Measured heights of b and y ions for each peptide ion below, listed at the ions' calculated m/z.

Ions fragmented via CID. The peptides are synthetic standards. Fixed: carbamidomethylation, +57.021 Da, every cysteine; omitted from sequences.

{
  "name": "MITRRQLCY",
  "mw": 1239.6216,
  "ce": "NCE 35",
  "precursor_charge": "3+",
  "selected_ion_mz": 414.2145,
  "msms": [[182.081, 15, "y1"], [245.132, 6, "b2"], [329.694, 1, "b5(2+)"], [342.112, 5, "y2"], [346.180, 1, "b3"], [370.181, 1, "y5(2+)"], [393.724, 3, "b6(2+)"], [450.266, 14, "b7(2+)"], [455.196, 1, "y3"], [498.756, 100, "y7(2+)"], [502.281, 1, "b4"], [530.281, 86, "b8(2+)"], [555.298, 72, "y8(2+)"], [583.254, 1, "y4"], [658.382, 1, "b5"], [739.356, 1, "y5"], [899.524, 1, "b7"]]
}

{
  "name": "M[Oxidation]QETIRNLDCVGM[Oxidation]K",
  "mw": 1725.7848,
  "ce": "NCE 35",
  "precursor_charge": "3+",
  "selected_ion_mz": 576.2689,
  "msms": [[176.088, 1, "y3(2+)"], [276.101, 13, "b2"], [294.148, 2, "y2"], [305.638, 2, "y5(2+)"], [351.170, 9, "y3"], [363.151, 2, "y6(2+)"], [388.192, 6, "b6(2+)"], [405.144, 10, "b3"], [419.694, 2, "y7(2+)"], [445.213, 9, "b7(2+)"], [450.238, 6, "y4"], [476.715, 7, "y8(2+)"], [501.755, 8, "b8(2+)"], [506.192, 5, "b4"], [554.766, 75, "y9(2+)"], [559.269, 45, "b9(2+)"], [610.269, 16, "y5"], [611.308, 18, "y10(2+)"], [619.276, 4, "b5"], [639.284, 3, "b10(2+)"], [661.831, 61, "y11(2+)"], [688.818, 3, "b11(2+)"], [725.296, 26, "y6"], [726.353, 100, "y12(2+)"], [775.377, 2, "b6"], [790.382, 15, "y13(2+)"], [790.847, 15, "b13(2+)"], [838.380, 3, "y7"], [889.420, 2, "b7"], [952.423, 4, "y8"], [1002.504, 1, "b8"], [1108.524, 1, "y9"], [1117.531, 1, "b9"], [1433.651, 1, "b12"]]
}

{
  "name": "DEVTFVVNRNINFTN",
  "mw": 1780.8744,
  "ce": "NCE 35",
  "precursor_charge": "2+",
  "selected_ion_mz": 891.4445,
  "msms": [[344.145, 2, "b3"], [381.177, 9, "y3"], [445.193, 4, "b4"], [495.220, 17, "y4"], [546.283, 2, "y9(2+)"], [587.796, 2, "b10(2+)"], [592.261, 4, "b5"], [608.304, 3, "y5"], [644.338, 8, "b11(2+)"], [669.352, 1, "y11(2+)"], [691.330, 15, "b6"], [701.360, 14, "b12(2+)"], [719.875, 3, "y12(2+)"], [722.347, 7, "y6"], [769.410, 3, "y13(2+)"], [774.894, 81, "b13(2+)"], [790.398, 19, "b7"], [825.418, 59, "b14(2+)"], [833.931, 5, "y14(2+)"], [878.448, 7, "y7"], [904.441, 4, "b8"], [992.491, 22, "y8"], [1060.542, 26, "b9"], [1091.559, 21, "y9"], [1174.585, 16, "b10"], [1190.628, 12, "y10"], [1287.669, 100, "b11"], [1337.696, 4, "y11"], [1401.712, 34, "b12"], [1438.744, 3, "y12"], [1537.812, 1, "y13"], [1548.781, 16, "b13"], [1649.828, 1, "b14"], [1666.855, 1, "y14"]]
}

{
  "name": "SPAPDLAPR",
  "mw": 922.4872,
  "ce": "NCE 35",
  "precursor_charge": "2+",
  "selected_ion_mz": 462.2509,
  "msms": [[175.119, 1, "y1"], [185.092, 21, "b2"], [256.129, 40, "b3"], [272.172, 6, "y2"], [286.164, 1, "y5(2+)"], [334.690, 41, "y6(2+)"], [343.209, 9, "y3"], [353.182, 1, "b4"], [370.208, 60, "y7(2+)"], [418.735, 14, "y8(2+)"], [456.293, 10, "y4"], [468.209, 2, "b5"], [571.320, 11, "y5"], [581.293, 3, "b6"], [652.330, 2, "b7"], [668.373, 100, "y6"], [739.410, 22, "y7"], [749.383, 1, "b8"], [836.462, 1, "y8"]]
}

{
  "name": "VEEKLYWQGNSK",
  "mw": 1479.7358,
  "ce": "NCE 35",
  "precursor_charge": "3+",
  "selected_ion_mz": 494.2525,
  "msms": [[147.113, 1, "y1"], [203.108, 1, "y4(2+)"], [229.118, 12, "b2"], [234.145, 1, "y2"], [243.632, 1, "b4(2+)"], [267.138, 1, "y5(2+)"], [300.174, 1, "b5(2+)"], [348.188, 1, "y3"], [358.161, 1, "b3"], [360.177, 3, "y6(2+)"], [381.705, 1, "b6(2+)"], [405.209, 14, "y4"], [441.709, 2, "y7(2+)"], [474.745, 4, "b7(2+)"], [486.256, 3, "b4"], [533.268, 9, "y5"], [538.774, 2, "b8(2+)"], [562.298, 5, "y9(2+)"], [567.285, 1, "b9(2+)"], [599.340, 1, "b5"], [624.306, 1, "b10(2+)"], [626.820, 100, "y10(2+)"], [667.822, 1, "b11(2+)"], [691.341, 43, "y11(2+)"], [719.347, 4, "y6"], [762.403, 4, "b6"], [882.410, 2, "y7"], [948.483, 2, "b7"], [995.495, 1, "y8"], [1076.541, 1, "b8"], [1123.589, 1, "y9"]]
}

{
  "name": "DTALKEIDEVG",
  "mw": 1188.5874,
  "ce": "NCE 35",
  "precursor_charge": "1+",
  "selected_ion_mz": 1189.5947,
  "msms": [[401.203, 4, "b4"], [419.177, 1, "y4"], [529.298, 4, "b5"], [532.261, 1, "y5"], [658.341, 14, "b6"], [661.304, 1, "y6"], [771.425, 25, "b7"], [789.399, 7, "y7"], [886.452, 38, "b8"], [902.483, 5, "y8"], [973.520, 3, "y9"], [1015.494, 25, "b9"], [1074.568, 13, "y10"], [1114.563, 100, "b10"]]
}

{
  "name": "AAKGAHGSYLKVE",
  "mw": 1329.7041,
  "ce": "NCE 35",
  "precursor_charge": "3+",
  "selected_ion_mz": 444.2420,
  "msms": [[136.092, 2, "b3(2+)"], [143.081, 7, "b2"], [148.060, 16, "y1"], [188.116, 1, "y3(2+)"], [200.121, 3, "b5(2+)"], [244.658, 1, "y4(2+)"], [247.129, 23, "y2"], [268.651, 43, "b6(2+)"], [271.176, 2, "b3"], [297.161, 21, "b7(2+)"], [326.189, 9, "y5(2+)"], [328.198, 2, "b4"], [340.677, 25, "b8(2+)"], [369.705, 1, "y6(2+)"], [375.224, 11, "y3"], [398.216, 6, "y7(2+)"], [399.235, 10, "b5"], [422.209, 16, "b9(2+)"], [466.745, 9, "y8(2+)"], [478.751, 21, "b10(2+)"], [488.308, 21, "y4"], [502.264, 3, "y9(2+)"], [530.775, 45, "y10(2+)"], [536.294, 26, "b6"], [542.799, 40, "b11(2+)"], [592.333, 33, "b12(2+)"], [594.822, 100, "y11(2+)"], [630.341, 24, "y12(2+)"], [651.371, 23, "y5"], [680.347, 2, "b8"], [738.403, 12, "y6"], [795.425, 30, "y7"], [843.411, 2, "b9"], [932.484, 1, "y8"], [956.495, 14, "b10"], [1003.521, 1, "y9"], [1060.542, 1, "y10"], [1084.590, 1, "b11"]]
}

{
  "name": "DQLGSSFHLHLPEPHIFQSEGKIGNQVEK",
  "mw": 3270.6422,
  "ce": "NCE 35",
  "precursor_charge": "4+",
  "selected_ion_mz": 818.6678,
  "msms": [[244.093, 5, "b2"], [252.145, 1, "y4(2+)"], [276.155, 1, "y2"], [305.847, 1, "y8(3+)"], [309.166, 1, "y5(2+)"], [357.177, 4, "b3"], [374.849, 1, "b10(3+)"], [375.224, 1, "y3"], [394.219, 1, "y7(2+)"], [396.879, 1, "y11(3+)"], [414.198, 1, "b4"], [436.698, 1, "b8(2+)"], [439.565, 1, "y12(3+)"], [444.895, 1, "b12(3+)"], [458.267, 1, "y8(2+)"], [486.777, 6, "y9(2+)"], [488.588, 2, "y13(3+)"], [493.241, 1, "b9(2+)"], [501.230, 1, "b5"], [503.282, 1, "y4"], [520.260, 1, "b14(3+)"], [526.282, 1, "y14(3+)"], [551.299, 1, "y10(2+)"], [561.770, 6, "b10(2+)"], [565.946, 2, "b15(3+)"], [571.969, 2, "y15(3+)"], [588.262, 1, "b6"], [604.320, 9, "y16(3+)"], [617.325, 2, "y5"], [618.312, 9, "b11(2+)"], [658.844, 2, "y12(2+)"], [666.838, 2, "b12(2+)"], [674.347, 5, "y6"], [679.685, 14, "y18(3+)"], [695.350, 1, "b18(3+)"], [717.380, 8, "y19(3+)"], [731.360, 5, "b13(2+)"], [732.378, 4, "y13(2+)"], [735.331, 1, "b7"], [763.066, 4, "y20(3+)"], [767.375, 2, "b20(3+)"], [786.382, 10, "b21(3+)"], [787.431, 8, "y7"], [788.920, 9, "y14(2+)"], [800.760, 13, "y21(3+)"], [829.080, 1, "b22(3+)"], [846.447, 5, "y22(3+)"], [848.416, 2, "b15(2+)"], [857.450, 2, "y15(2+)"], [872.390, 3, "b8"], [885.782, 1, "b24(3+)"], [895.470, 6, "y23(3+)"], [904.958, 3, "b16(2+)"], [905.976, 18, "y16(2+)"], [915.526, 2, "y8"], [923.796, 3, "b25(3+)"], [924.480, 9, "y24(3+)"], [966.482, 11, "b26(3+)"], [970.497, 4, "y17(2+)"], [972.498, 100, "y26(3+)"], [972.547, 100, "y9"], [978.492, 1, "b17(2+)"], [985.474, 3, "b9"], [999.505, 4, "b27(3+)"], [1010.193, 72, "y27(3+)"], [1019.024, 39, "y18(2+)"], [1042.520, 5, "b28(3+)"], [1042.521, 5, "b18(2+)"], [1052.879, 1, "y28(3+)"], [1075.566, 4, "y19(2+)"], [1122.533, 3, "b10"], [1144.095, 4, "y20(2+)"], [1150.558, 5, "b20(2+)"], [1188.622, 1, "y11"], [1200.637, 1, "y21(2+)"], [1235.617, 7, "b11"], [1243.117, 1, "b22(2+)"], [1316.680, 1, "y12"], [1385.191, 1, "b25(2+)"], [1461.712, 1, "b13"], [1463.749, 1, "y13"], [1558.765, 1, "b14"], [1576.833, 1, "y14"]]
}

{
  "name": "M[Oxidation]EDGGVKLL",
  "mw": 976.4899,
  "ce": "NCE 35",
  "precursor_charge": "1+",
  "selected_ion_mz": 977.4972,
  "msms": [[277.085, 1, "b2"], [373.281, 13, "y3"], [392.112, 3, "b3"], [449.134, 2, "b4"], [472.349, 3, "y4"], [506.155, 5, "b5"], [529.371, 3, "y5"], [586.392, 50, "y6"], [605.224, 36, "b6"], [701.419, 31, "y7"], [733.319, 19, "b7"], [830.462, 2, "y8"], [846.403, 100, "b8"]]
}

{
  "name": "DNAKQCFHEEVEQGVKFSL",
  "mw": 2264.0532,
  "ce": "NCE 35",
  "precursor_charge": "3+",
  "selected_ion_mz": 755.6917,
  "msms": [[219.134, 1, "y2"], [230.077, 4, "b2"], [279.138, 1, "b5(2+)"], [297.186, 2, "y5(2+)"], [301.114, 4, "b3"], [325.697, 2, "y6(2+)"], [359.153, 2, "b6(2+)"], [366.202, 6, "y3"], [389.727, 1, "y7(2+)"], [429.209, 4, "b4"], [432.687, 2, "b7(2+)"], [454.248, 2, "y8(2+)"], [494.297, 27, "y4"], [501.217, 14, "b8(2+)"], [557.268, 9, "b5"], [565.738, 15, "b9(2+)"], [568.303, 4, "y10(2+)"], [593.366, 7, "y5"], [630.259, 28, "b10(2+)"], [650.387, 27, "y6"], [679.793, 36, "b11(2+)"], [701.354, 7, "y12(2+)"], [717.298, 83, "b6"], [744.315, 39, "b12(2+)"], [774.888, 3, "y13(2+)"], [778.446, 6, "y7"], [808.344, 17, "b13(2+)"], [836.855, 19, "b14(2+)"], [854.904, 7, "y14(2+)"], [864.367, 10, "b7"], [886.389, 100, "b15(2+)"], [907.488, 19, "y8"], [918.933, 15, "y15(2+)"], [950.436, 42, "b16(2+)"], [982.980, 21, "y16(2+)"], [1001.426, 9, "b8"], [1006.557, 17, "y9"], [1018.499, 18, "y17(2+)"], [1023.971, 19, "b17(2+)"], [1067.487, 19, "b18(2+)"], [1075.520, 3, "y18(2+)"], [1130.468, 2, "b9"], [1135.599, 9, "y10"], [1259.511, 2, "b10"], [1264.642, 9, "y11"], [1358.579, 3, "b11"], [1401.701, 1, "y12"], [1487.622, 1, "b12"], [1615.681, 1, "b13"], [1771.770, 1, "b15"]]
}

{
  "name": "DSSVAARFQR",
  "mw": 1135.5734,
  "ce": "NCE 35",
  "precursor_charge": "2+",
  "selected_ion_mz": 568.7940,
  "msms": [[175.119, 3, "y1"], [203.066, 1, "b2"], [290.098, 1, "b3"], [303.178, 1, "y2"], [339.196, 1, "y5(2+)"], [344.175, 1, "b7(2+)"], [374.714, 1, "y6(2+)"], [389.167, 1, "b4"], [417.709, 1, "b8(2+)"], [424.248, 1, "y7(2+)"], [450.246, 5, "y3"], [460.204, 1, "b5"], [467.764, 2, "y8(2+)"], [481.738, 1, "b9(2+)"], [511.281, 100, "y9(2+)"], [531.241, 1, "b6"], [606.347, 1, "y4"], [677.384, 1, "y5"], [687.342, 2, "b7"], [748.421, 1, "y6"], [834.410, 1, "b8"], [847.490, 2, "y7"], [934.522, 1, "y8"], [962.469, 6, "b9"]]
}

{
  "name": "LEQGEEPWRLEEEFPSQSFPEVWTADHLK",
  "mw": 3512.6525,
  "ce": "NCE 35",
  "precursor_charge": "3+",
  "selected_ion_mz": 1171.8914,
  "msms": [[342.687, 1, "y6(2+)"], [371.193, 1, "b3"], [397.256, 4, "y3"], [428.214, 1, "b4"], [485.261, 1, "y8(2+)"], [512.283, 5, "y4"], [549.783, 1, "y9(2+)"], [557.257, 1, "b5"], [563.270, 1, "b9(2+)"], [583.320, 3, "y5"], [598.309, 4, "y10(2+)"], [619.812, 1, "b10(2+)"], [671.843, 4, "y11(2+)"], [684.333, 10, "b11(2+)"], [684.367, 10, "y6"], [686.299, 3, "b6"], [748.854, 2, "b12(2+)"], [779.388, 1, "y13(2+)"], [783.352, 1, "b7"], [813.376, 10, "b13(2+)"], [822.904, 3, "y14(2+)"], [870.447, 21, "y7"], [871.431, 56, "y15(2+)"], [886.910, 11, "b14(2+)"], [935.436, 4, "b15(2+)"], [944.965, 25, "y16(2+)"], [969.431, 12, "b8"], [969.515, 12, "y8"], [978.952, 2, "b16(2+)"], [1009.486, 1, "y17(2+)"], [1042.982, 3, "b17(2+)"], [1074.008, 3, "y18(2+)"], [1086.498, 20, "b18(2+)"], [1098.558, 4, "y9"], [1125.532, 5, "b9"], [1138.529, 3, "y19(2+)"], [1160.032, 3, "b19(2+)"], [1195.071, 3, "y20(2+)"], [1195.611, 100, "y10"], [1208.558, 1, "b20(2+)"], [1238.616, 4, "b10"], [1322.614, 8, "b22(2+)"], [1342.679, 21, "y11"], [1367.659, 11, "b11"], [1414.688, 20, "y23(2+)"], [1415.653, 21, "b23(2+)"], [1429.711, 25, "y12"], [1466.177, 1, "b24(2+)"], [1479.209, 3, "y24(2+)"], [1496.702, 9, "b12"], [1501.696, 1, "b25(2+)"], [1543.730, 2, "y25(2+)"], [1557.770, 2, "y13"], [1625.744, 17, "b13"], [1627.739, 14, "b27(2+)"], [1644.802, 5, "y14"], [1684.281, 1, "b28(2+)"], [1700.792, 1, "y28(2+)"], [1741.854, 22, "y15"], [1772.813, 44, "b14"], [1869.865, 1, "b15"], [1888.923, 1, "y16"], [1956.897, 1, "b16"]]
}

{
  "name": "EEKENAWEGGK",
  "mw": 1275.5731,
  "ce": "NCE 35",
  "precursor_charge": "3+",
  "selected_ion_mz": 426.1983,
  "msms": [[131.081, 1, "y3(2+)"], [147.113, 1, "y1"], [195.603, 3, "y4(2+)"], [204.134, 2, "y2"], [259.092, 1, "b2"], [261.156, 40, "y3"], [288.642, 53, "y5(2+)"], [324.161, 16, "y6(2+)"], [351.159, 1, "b6(2+)"], [381.182, 4, "y7(2+)"], [387.187, 1, "b3"], [390.198, 100, "y4"], [444.198, 1, "b7(2+)"], [445.704, 1, "y8(2+)"], [508.720, 1, "b8(2+)"], [509.751, 5, "y9(2+)"], [516.230, 1, "b4"], [537.230, 1, "b9(2+)"], [565.741, 1, "b10(2+)"], [574.273, 2, "y10(2+)"], [576.278, 100, "y5"], [630.273, 1, "b5"], [647.315, 7, "y6"], [701.310, 1, "b6"], [761.358, 1, "y7"], [890.400, 1, "y8"]]
}

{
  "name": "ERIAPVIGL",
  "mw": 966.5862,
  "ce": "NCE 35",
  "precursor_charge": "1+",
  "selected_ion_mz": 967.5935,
  "msms": [[286.151, 3, "b2"], [302.207, 2, "y3"], [399.235, 4, "b3"], [401.276, 1, "y4"], [470.272, 8, "b4"], [498.329, 18, "y5"], [567.325, 1, "b5"], [569.366, 4, "y6"], [666.393, 7, "b6"], [682.450, 1, "y7"], [779.477, 9, "b7"], [836.499, 38, "b8"], [838.551, 100, "y8"]]
}